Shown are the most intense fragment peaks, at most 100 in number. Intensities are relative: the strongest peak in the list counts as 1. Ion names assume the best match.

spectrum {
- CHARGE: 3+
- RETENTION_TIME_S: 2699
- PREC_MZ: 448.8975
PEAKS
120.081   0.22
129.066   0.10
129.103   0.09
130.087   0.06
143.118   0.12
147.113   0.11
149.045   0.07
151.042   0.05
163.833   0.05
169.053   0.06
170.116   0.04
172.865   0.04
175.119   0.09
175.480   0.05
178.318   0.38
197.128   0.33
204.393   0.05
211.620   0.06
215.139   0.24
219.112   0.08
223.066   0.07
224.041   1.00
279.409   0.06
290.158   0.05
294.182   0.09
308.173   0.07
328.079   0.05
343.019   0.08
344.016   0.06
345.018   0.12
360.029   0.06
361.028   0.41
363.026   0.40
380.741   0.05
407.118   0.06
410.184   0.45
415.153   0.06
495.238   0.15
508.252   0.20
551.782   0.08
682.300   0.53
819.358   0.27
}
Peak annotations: y1 +R 175.119 | y4 +FGE 508.252 | y5 +C(pam) 682.300 | y6 +H 819.358 | y6(2+) 410.184 | y8(2+) +GI 495.238 | y9(2+) +L 551.782 | a2 215.139 | internal GIH 308.173 | Imm-F 120.081
ID: EILGIHC(pam)FGER
Confidence: 0.99
Formula: C59H93N17O17S
Theoretical neutral mass: 1343.6656 Da
Mass error: +3.8 ppm
Bonds covered: 6 of 10
Measured neutral mass: 1343.671 Da
Order taken from the database: E1-I2, G4-I5, F8-E10

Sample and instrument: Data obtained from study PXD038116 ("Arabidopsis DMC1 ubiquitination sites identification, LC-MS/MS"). The study asks how the meiotic recombinase DMC1 of Arabidopsis is ubiquitinated and degraded. Recombinant DMC1 expressed in and purified from E. coli was ubiquitinated in vitro and analysed by LC-MS/MS to map ubiquitinated lysines. In vitro ubiquitinated recombinant DMC1 reduced with DTT, alkylated with acrylamide, FASP trypsin digestion; nanoLC (EASY-nLC 1200, C18) on Orbitrap Fusion Lumos, data-dependent HCD MS/MS. Digestion protease: trypsin. Which instrument? Orbitrap Fusion Lumos.